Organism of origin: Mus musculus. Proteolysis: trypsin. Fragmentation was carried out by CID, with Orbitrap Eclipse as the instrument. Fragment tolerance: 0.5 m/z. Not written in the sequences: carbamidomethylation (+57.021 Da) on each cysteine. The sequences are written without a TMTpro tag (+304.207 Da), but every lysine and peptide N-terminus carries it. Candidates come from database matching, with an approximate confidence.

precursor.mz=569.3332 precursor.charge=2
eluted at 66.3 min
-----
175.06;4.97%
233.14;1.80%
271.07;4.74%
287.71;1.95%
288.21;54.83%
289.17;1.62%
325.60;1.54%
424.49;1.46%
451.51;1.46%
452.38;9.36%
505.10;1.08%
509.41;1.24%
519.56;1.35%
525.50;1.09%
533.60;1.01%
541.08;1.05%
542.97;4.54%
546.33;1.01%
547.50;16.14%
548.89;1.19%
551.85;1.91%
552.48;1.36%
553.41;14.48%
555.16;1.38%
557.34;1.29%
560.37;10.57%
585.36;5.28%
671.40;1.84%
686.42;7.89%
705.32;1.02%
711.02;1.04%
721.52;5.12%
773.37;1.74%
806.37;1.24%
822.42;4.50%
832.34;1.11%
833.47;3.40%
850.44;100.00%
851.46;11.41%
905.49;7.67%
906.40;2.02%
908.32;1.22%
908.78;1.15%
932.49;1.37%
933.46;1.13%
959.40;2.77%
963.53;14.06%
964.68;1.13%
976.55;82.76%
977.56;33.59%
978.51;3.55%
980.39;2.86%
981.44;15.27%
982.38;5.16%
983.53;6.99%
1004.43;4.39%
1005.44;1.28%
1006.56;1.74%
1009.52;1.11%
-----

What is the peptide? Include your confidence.
FTPAELR
Confidence in the match: 0.95
Competing matches: nothing close

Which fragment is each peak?
175.06	y(1)
288.21	y(2)
585.36	y(5)
686.42	y(6)
452.38	b(1)
553.41	b(2)
721.52	b(4)
850.44	b(5)
963.53	b(6)
271.07	y(2)-NH3
833.47	b(5)-NH3
822.42	a(5)
560.37	precursor-H2O^2
851.46	b(5) 13C
964.68	b(6) 13C